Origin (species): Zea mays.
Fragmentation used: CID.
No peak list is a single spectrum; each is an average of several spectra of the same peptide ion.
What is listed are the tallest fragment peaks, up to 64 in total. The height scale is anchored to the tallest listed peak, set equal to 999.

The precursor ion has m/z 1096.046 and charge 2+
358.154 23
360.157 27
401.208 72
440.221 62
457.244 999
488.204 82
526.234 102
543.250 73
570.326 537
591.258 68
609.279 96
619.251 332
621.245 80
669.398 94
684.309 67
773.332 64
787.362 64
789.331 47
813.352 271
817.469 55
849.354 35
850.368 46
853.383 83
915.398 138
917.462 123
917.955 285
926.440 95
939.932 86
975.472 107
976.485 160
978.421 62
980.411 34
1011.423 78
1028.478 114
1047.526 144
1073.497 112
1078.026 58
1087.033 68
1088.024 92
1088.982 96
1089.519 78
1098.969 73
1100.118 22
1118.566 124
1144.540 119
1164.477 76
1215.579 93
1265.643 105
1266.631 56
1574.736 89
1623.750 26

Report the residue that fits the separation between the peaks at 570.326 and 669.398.
Observed difference: 99.072. Matching residue: valine (V). Residue mass: 99.068.

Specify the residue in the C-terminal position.
That is arginine (R).

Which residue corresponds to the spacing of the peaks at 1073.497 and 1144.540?
The separation is 71.043, consistent with alanine (A) at residue mass 71.037.

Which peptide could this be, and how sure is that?
LEDPATGELFAAC[Carbamidomethyl]FVLPGQR
Est. probability: 99%

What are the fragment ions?
358.154 -> b3 | 440.221 -> y4-17 | 457.244 -> y4 | 526.234 -> b5 | 570.326 -> y5 | 609.279 -> b6-18 | 669.398 -> y6 | 684.309 -> b7 | 813.352 -> b8 | 917.462 -> y17(2+) | 926.440 -> b9 | 976.485 -> y8 | 1047.526 -> y9 | 1073.497 -> b10 | 1087.033 -> prec-18(2+) | 1118.566 -> y10 | 1144.540 -> b11 | 1215.579 -> b12 | 1265.643 -> y11 | 1266.631 -> y11 M+1

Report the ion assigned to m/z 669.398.
The ion at m/z 669.398 is y6, corresponding to the last 6 residues (VLPGQR), charge 1+.